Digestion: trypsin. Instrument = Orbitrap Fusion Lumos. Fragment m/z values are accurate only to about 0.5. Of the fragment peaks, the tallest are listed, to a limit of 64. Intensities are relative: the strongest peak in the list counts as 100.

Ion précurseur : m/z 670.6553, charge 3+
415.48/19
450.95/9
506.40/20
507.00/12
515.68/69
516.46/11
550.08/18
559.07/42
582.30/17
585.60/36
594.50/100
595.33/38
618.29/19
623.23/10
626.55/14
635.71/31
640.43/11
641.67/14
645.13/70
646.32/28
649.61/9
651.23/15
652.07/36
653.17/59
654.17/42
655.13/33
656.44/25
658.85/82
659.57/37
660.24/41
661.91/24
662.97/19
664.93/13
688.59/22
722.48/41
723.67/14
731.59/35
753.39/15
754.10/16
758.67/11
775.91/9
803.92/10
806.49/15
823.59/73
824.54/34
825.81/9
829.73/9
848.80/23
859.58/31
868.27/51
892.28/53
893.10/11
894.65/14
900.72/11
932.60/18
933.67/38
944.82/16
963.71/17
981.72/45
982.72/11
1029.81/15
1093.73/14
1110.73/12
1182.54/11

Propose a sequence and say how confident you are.
KKEETAAAAESATSETEEK
Estimated probability: 0.99
Alternatives: -

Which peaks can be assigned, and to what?
415.48: b8^2
450.95: b9^2
506.40: y4
515.68: b10^2 or b4
550.08: b11-H2O^2
559.07: b11^2
594.50: b12^2
635.71: y5
645.13: b13^2
664.93: p-H2O^3
688.59: b14^2
722.48: y6
723.67: y6 13C
758.67: b7
806.49: y7-NH3
823.59: y7
824.54: y7 13C
829.73: b8
868.27: b17^2
894.65: y8
900.72: b9
932.60: b18^2 or y18-H2O^2
981.72: y9
982.72: y9 13C
1029.81: b10
1110.73: y10

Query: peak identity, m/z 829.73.
The signal at m/z 829.73 is annotated b8: the first 8 residues (KKEETAAA), charge 1+.